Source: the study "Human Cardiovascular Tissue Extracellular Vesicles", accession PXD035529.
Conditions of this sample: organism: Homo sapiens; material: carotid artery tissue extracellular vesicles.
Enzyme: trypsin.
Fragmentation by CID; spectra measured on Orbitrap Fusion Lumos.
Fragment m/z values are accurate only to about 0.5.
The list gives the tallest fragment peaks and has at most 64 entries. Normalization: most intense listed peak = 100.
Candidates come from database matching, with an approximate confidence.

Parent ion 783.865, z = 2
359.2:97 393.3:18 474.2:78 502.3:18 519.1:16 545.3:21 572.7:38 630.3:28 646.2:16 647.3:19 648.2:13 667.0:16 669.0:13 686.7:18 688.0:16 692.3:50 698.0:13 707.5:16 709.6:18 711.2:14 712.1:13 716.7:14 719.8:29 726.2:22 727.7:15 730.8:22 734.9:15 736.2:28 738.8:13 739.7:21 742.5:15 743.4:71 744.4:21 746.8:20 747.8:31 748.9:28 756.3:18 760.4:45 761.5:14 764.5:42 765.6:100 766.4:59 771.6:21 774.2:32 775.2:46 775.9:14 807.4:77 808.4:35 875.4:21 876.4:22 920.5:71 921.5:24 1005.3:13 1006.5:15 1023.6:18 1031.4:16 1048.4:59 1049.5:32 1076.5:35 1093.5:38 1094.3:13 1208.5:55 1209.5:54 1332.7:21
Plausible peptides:
1. AM(+31.99)GNLQIDFADPSR, highly likely
PTMs: dioxidation on M2 | Formula: C65H103N19O24S | Calculated monoisotopic mass: 1565.7144 Da | Backbone bonds with an ion: 8 of 13 | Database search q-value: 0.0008 | Source protein: Guanine nucleotide-binding protein G(i) subunit alpha-2 (GNAI2, P04899) | Residues: 87-100 | Neutral mass: 1565.715 Da | Residues whose order the peaks leave open: A1-M2, G3-L5, P12-R14
Marked peaks:
y3	359.2
y4	474.2
y5	545.3
y6	692.3
y7	807.4
y8	920.5
y9	1048.4
y12	1332.7
y12^2	667.0
b5	519.1
b6	647.3
b7	760.4
b8	875.4
b10	1093.5
b11	1208.5
b5-NH3	502.3
b6-NH3	630.3
b7-NH3	743.4
b10-NH3	1076.5
prec-H2O^2	775.2
b7-NH3+i	744.4
b7+i	761.5
y7+i	808.4
y8+i	921.5
y9+i	1049.5
b10+i	1094.3